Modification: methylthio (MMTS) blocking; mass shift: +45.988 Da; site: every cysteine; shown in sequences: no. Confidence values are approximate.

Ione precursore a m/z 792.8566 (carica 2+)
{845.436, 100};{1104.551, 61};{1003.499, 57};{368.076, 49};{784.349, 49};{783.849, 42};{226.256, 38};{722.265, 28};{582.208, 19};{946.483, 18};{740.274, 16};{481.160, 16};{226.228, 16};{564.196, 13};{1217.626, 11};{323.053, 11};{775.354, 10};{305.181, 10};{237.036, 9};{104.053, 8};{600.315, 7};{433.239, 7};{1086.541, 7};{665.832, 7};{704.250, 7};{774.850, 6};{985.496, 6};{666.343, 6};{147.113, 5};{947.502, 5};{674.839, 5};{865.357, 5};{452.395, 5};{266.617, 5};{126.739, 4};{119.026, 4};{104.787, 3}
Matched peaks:
y1 +K 147.113
y3 +SA 305.181
y4 +Q 433.239
y8 845.436
y9 +T 946.483
y10 +G 1003.499
y11 +T 1104.551
y12 +L 1217.626
y13++ +M 674.839
b2 +SC 237.036
b3 +M 368.076
b4 +L 481.160
b5 +T 582.208
b7 +GT 740.274
y10-H2O 985.496
y11-H2O 1086.541
y12-H2O++ 600.315
y13-H2O++ 665.832
b5-H2O 564.196
b7-H2O 722.265
precursor-H2O++ 783.849
precursor-NH3++ 784.349
imm. M 104.053
Potential peptides:
1) SCMLTGTPESVQSAK (confidence 99%)
Mass error: -0.4 ppm
Matched intensity: 81%
Backbone bonds with an ion: 9 of 14
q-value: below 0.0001
Taxon: Homo sapiens
Measured neutral mass: 1583.699 Da
Residues whose order the peaks leave open: S1-C2, P8-V11, S13-A14

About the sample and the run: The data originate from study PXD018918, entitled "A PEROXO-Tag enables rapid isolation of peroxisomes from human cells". The sample was sourced from Homo sapiens. Sample details: strain: HEK293T; material: whole-cell lysate; extract: none (whole-cell digest); pool: Control-PEROXO and HA-PEROXO cells combined, high pH fractionated. Proteins were proteolysed with trypsin. Measured on Q Exactive HF-X.